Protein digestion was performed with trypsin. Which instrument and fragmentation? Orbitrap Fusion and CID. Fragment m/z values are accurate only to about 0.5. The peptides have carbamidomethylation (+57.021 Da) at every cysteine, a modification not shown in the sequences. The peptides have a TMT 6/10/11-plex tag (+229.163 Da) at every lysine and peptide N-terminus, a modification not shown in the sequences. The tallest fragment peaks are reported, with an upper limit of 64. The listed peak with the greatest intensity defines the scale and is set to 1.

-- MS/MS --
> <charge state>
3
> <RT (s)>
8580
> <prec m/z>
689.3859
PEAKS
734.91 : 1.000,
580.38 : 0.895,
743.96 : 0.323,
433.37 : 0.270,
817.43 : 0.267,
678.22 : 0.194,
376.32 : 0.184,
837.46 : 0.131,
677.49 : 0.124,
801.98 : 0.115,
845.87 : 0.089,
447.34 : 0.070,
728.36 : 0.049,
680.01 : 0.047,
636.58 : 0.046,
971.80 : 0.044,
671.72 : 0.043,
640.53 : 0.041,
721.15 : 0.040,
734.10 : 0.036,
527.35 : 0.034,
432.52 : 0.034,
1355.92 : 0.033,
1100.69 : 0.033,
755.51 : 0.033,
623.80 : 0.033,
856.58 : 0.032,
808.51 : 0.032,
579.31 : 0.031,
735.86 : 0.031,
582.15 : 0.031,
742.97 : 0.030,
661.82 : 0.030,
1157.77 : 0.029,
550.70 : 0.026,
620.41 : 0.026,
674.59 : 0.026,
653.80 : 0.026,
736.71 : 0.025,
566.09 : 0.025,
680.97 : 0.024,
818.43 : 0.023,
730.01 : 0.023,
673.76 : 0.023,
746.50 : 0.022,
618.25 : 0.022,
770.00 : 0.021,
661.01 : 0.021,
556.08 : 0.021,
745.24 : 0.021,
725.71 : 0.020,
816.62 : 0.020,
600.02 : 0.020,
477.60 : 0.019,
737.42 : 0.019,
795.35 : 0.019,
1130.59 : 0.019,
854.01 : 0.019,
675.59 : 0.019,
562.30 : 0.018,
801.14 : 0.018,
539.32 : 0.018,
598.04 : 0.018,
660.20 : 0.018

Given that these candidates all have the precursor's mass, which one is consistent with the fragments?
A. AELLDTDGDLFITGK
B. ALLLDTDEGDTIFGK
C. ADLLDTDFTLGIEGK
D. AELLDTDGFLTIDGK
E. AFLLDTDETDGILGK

B
Matched b and y ions: 3 for A, 11 for B, 5 for C, 4 for D and 3 for E.

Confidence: 99%
Peak labels:
734.91	b12-H2O++
580.38	y3+
743.96	b12++
433.37	y2+
817.43	b13++
678.22	b11-H2O++
376.32	y1+
845.87	b14++
640.53	b4+
527.35	b3+
1100.69	b8+
755.51	b5+
856.58	b6+
808.51	b13-H2O++
1157.77	b9+